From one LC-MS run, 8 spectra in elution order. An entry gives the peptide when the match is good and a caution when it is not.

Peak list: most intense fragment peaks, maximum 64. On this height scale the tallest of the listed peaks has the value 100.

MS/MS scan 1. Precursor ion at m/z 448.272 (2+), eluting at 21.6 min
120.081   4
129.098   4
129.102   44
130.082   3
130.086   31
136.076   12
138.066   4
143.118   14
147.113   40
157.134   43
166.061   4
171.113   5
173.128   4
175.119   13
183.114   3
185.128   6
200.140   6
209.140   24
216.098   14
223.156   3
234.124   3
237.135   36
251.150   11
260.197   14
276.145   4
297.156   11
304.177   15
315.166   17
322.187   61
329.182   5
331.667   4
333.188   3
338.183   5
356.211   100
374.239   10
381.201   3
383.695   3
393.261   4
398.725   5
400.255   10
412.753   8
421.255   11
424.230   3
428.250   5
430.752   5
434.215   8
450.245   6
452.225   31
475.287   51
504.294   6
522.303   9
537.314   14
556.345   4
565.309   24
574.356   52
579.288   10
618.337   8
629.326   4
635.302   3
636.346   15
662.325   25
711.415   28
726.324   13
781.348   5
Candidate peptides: {"ALHVTNIK": 0.99}
PTMs: none; Chemical formula: C40H70N12O11; Source protein: Insulin-like growth factor-binding protein 1 (IGFBP1, P08833); Position in protein: 163-170; Order not shown by the fragments: none
Ions assigned: y1-18 129.102 | y1-17 130.086 | y1 147.113 | a2 157.134 | b2 185.128 | internal HV-28 209.140 | internal TN 216.098 | internal LH-28 223.156 | internal HV 237.135 | internal LH 251.150 | y2 260.197 | internal VTN-18 297.156 | b3-18 304.177 | internal VTN 315.166 | b3 322.187 | internal TNI 329.182 | internal HVT 338.183 | y6^2 356.211 | y3 374.239 | a4 393.261 | y7^2 412.753 | b4 421.255 | internal VTNI 428.250 | internal HVTN 452.225 | y4 475.287 | b5-18 504.294 | b5 522.303 | y5-18 556.345 | y5 574.356 | b6-18 618.337 | b6 636.346 | y6 711.415

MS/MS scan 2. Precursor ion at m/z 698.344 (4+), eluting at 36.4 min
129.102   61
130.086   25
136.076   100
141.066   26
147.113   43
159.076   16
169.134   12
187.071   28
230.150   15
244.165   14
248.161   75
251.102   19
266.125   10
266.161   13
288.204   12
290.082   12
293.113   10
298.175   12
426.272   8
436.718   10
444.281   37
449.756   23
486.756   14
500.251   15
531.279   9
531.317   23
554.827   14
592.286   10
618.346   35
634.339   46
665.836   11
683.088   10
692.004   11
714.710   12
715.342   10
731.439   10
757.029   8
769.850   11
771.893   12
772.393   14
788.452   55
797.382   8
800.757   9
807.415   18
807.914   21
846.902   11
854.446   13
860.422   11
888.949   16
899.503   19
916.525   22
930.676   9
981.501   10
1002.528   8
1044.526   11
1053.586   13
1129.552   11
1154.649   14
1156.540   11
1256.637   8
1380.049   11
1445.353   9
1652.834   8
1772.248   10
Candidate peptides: {"(carb)-ADYEKHKVYAC(cam)EVTHQGLSSPVTK": 0.99}
PTMs: carbamylation on the N-terminus and carbamidomethylation on C11; Chemical formula: C121H188N34O40S; Order not shown by the fragments: A1-D2, Y3-H6, K7-V8, C11-V13, P21-V22
Ions assigned: y1-18 129.102 | y1-17 130.086 | Y immonium 136.076 | y1 147.113 | y2-18 230.150 | y2 248.161 | y5^2 266.161 | internal C(cam)E 290.082 | y4-18 426.272 | y4 444.281 | y9-18^2 449.756 | y5 531.317 | y6 618.346 | y7 731.439 | y14^2 771.893 | y14^2 M+1 772.393 | y8 788.452 | y15^2 807.415 | y15^2 M+1 807.914 | y22^3 854.446 | y16^2 888.949 | y9-17 899.503 | y9 916.525 | y18^2 1002.528 | y10 1053.586 | y11 1154.649

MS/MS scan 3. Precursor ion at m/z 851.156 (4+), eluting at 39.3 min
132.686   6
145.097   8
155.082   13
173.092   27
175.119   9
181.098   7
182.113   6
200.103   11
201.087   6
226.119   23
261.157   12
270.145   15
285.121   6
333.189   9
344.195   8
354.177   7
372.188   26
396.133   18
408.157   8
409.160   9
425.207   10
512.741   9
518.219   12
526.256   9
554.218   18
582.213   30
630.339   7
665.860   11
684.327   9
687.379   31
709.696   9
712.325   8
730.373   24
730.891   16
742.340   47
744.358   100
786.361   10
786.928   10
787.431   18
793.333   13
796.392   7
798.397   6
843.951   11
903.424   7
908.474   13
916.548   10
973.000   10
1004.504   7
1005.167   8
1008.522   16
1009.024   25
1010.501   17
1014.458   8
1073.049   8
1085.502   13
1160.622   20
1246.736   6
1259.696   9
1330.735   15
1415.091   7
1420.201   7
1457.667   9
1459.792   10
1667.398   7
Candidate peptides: {"ATAQPPTETGESSQAEENIEAVDETKPKESAR at M+1": 0.90}
PTMs: none; Chemical formula: C139H226N40O59; Source protein: Neuromodulin (GAP43, P17677); Position in protein: 191-222; Order not shown by the fragments: A1-T2, A3-Q4, P5-E8, T9-S12, S13-E16, V22-K26, P27-E29, S30-A31
Ions assigned: a2 145.097 | b2-18 155.082 | b2 173.092 | y1 175.119 | b3-18 226.119 | y3 333.189 | y6^2 344.195 | b4-18 354.177 | b4 372.188 | internal PPTE 425.207 | internal PPTET 526.256 | y11^2 630.339 | y12^2 665.860 | y6 687.379 | y13^2 730.373 | y20^3 744.358 | y14^2 786.928 | y14^2 M+1 787.431 | b8 796.392 | y15^2 843.951 | y16^2 908.474 | y27-18^2 1457.667

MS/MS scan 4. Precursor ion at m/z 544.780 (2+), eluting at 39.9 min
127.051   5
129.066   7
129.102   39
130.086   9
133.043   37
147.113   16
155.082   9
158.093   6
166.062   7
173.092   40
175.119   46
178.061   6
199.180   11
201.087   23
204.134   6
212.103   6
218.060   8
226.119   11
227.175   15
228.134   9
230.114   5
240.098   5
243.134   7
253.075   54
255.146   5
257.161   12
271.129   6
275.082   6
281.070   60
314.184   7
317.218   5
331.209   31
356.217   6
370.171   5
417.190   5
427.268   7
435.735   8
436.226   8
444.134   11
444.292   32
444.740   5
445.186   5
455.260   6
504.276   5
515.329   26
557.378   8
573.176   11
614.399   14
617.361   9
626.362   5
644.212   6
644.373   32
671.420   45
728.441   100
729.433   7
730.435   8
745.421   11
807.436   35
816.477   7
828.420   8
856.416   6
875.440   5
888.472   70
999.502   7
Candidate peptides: {"AQ(deam)C(cam)GGGLLGVR": 0.99}
PTMs: deamidation on Q2 and carbamidomethylation on C3; Chemical formula: C44H77N15O15S; Source protein: Versican core protein (VCAN, P13611); Position in protein: 313-323; Order not shown by the fragments: A1-Q2, G9-V10
Ions assigned: C(cam) immonium 133.043 | y1-17 158.093 | a2 173.092 | y1 175.119 | internal LL-28 199.180 | b2 201.087 | internal C(cam)G 218.060 | internal LL 227.175 | internal GGL 228.134 | y2-17 257.161 | internal C(cam)GG 275.082 | y3-17 314.184 | y3 331.209 | y4-17 427.268 | y9-17^2 436.226 | y4 444.292 | y9^2 444.740 | y5 557.378 | y6 614.399 | y7 671.420 | y8 728.441 | y9 888.472

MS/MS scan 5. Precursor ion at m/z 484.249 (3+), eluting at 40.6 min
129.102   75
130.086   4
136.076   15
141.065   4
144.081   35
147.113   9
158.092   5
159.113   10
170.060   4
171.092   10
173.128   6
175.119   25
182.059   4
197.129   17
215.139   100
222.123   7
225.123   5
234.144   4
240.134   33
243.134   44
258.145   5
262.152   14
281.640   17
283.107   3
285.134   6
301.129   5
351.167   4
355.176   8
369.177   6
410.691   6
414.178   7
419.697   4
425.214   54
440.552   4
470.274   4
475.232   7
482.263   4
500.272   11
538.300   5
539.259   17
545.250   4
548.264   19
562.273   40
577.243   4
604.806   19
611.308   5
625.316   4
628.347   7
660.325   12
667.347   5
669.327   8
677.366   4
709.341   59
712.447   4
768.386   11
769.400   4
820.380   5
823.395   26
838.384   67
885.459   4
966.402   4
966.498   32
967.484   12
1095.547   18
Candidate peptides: {"LELEKEFHYSR": 0.99}
PTMs: none; Chemical formula: C66H99N17O20; Order not shown by the fragments: E4-K5
Ions assigned: Y immonium 136.076 | y1-17 158.092 | y1 175.119 | a2 215.139 | b2-18 225.123 | internal EK-18 240.134 | b2 243.134 | internal EK 258.145 | y2 262.152 | y4^2 281.640 | internal FH 285.134 | internal HY 301.129 | y5^2 355.176 | y6-18^2 410.691 | internal EFH 414.178 | y6^2 419.697 | y3 425.214 | y7-17^2 475.232 | internal ELEK 500.272 | y8-18^2 539.259 | y4-17 545.250 | y8^2 548.264 | y4 562.273 | internal EFHY 577.243 | y9^2 604.806 | y10-18^2 660.325 | y10^2 669.327 | y5 709.341 | y6-18 820.380 | y6 838.384

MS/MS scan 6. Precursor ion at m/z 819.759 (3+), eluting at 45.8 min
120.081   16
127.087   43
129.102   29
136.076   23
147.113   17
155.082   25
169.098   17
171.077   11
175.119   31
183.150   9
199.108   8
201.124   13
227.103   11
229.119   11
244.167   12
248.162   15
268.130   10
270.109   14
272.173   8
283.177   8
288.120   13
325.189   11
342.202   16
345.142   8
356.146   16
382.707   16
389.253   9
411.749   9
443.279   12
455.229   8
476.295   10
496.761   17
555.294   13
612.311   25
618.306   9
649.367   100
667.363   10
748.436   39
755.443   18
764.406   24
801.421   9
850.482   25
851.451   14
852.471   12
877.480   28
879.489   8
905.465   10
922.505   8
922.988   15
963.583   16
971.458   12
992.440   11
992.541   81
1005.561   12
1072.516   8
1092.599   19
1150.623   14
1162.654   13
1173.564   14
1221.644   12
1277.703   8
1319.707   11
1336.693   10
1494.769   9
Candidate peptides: {"LSHGKVEVIGTDESQEVPYTIR": 0.90}
PTMs: none; Chemical formula: C107H173N29O37; Source protein: Mucin-5AC (MUC5AC, P98088); Position in protein: 975-996; Order not shown by the fragments: L1-S2, H3-V8, I9-Q15, P18-Y19, T20-I21
Ions assigned: Y immonium 136.076 | y1 175.119 | b2 201.124 | y5^2 325.189 | internal EVI 342.202 | internal ESQ 345.142 | y3 389.253 | y5 649.367 | y6 748.436 | b8 850.482 | y7 877.480

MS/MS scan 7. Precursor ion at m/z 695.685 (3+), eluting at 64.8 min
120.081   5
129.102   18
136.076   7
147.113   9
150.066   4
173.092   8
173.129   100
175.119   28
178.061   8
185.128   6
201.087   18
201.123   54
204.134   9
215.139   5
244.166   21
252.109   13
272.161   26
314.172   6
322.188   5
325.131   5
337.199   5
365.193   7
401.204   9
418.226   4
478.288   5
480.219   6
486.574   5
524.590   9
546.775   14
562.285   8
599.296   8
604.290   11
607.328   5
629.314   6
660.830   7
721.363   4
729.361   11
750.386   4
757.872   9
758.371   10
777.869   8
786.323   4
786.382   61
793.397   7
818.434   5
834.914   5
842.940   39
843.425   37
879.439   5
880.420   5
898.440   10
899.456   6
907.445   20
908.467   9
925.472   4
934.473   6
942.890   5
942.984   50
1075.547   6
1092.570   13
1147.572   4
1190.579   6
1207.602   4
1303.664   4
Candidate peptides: {"SLAELGGHLDQQ(deam)VEEFRR": 0.55, "SLAELGGHLDQ(deam)QVEEFRR": 0.45}
Positional isomers that this scan does not fully resolve.
Source protein: Apolipoprotein A-IV (APOA4, P06727); Position in protein: 288-305
Ions assigned, assuming the first: F immonium 120.081 | internal AE-28 173.092 | a2 173.129 | y1 175.119 | internal LA 185.128 | internal AE 201.087 | b2 201.123 | a3 244.166 | internal GGH 252.109 | b3 272.161 | internal LAE 314.172 | internal LGGH 365.193 | b4 401.204 | y6^2 418.226 | y3 478.288 | y8^2 546.775 | y9^2 604.290 | y4 607.328 | y10^2 660.830 | y11^2 729.361 | y12^2 757.872 | y12^2 M+1 758.371 | y13-17^2 777.869 | y13^2 786.382 | y15-18^2 898.440 | y15^2 907.445

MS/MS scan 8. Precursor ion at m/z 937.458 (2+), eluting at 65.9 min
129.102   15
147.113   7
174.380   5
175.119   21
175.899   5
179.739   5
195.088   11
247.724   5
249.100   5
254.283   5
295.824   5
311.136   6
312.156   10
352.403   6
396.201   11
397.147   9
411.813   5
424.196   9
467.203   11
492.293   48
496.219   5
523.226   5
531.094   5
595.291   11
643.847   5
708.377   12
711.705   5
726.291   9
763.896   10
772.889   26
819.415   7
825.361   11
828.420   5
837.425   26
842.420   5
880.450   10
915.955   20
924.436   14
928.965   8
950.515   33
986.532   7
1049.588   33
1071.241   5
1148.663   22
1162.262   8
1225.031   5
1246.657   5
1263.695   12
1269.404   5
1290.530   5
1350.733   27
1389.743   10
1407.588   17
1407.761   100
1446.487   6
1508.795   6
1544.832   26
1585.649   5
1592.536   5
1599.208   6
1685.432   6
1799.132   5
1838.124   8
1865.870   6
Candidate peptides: {"(carb)-ASQHGSDVVIETDFGLR": 0.99}
PTMs: carbamylation on the N-terminus; Chemical formula: C79H124N24O29; Source protein: IgGFc-binding protein (FCGBP, Q9Y6R7); Order not shown by the fragments: S2-Q3, T12-D13, F14-L16
Ions assigned: y1 175.119 | b4 467.203 | y4 492.293 | y6 708.377 | b7 726.291 | y14-18^2 763.896 | y14^2 772.889 | y7-18 819.415 | b8 825.361 | y15-17^2 828.420 | y7 837.425 | y16^2 880.450 | b9 924.436 | parent-17^2 928.965 | y8 950.515 | y9 1049.588 | y10 1148.663 | y11-17 1246.657 | y11 1263.695 | y12 1350.733 | y13-18 1389.743

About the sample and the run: The sample material stems from Homo sapiens. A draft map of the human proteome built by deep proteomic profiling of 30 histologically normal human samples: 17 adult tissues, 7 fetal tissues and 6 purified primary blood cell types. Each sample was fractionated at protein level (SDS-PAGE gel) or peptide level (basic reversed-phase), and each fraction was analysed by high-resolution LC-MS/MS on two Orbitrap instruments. enzyme=trypsin. For these spectra the fragmentation method was HCD.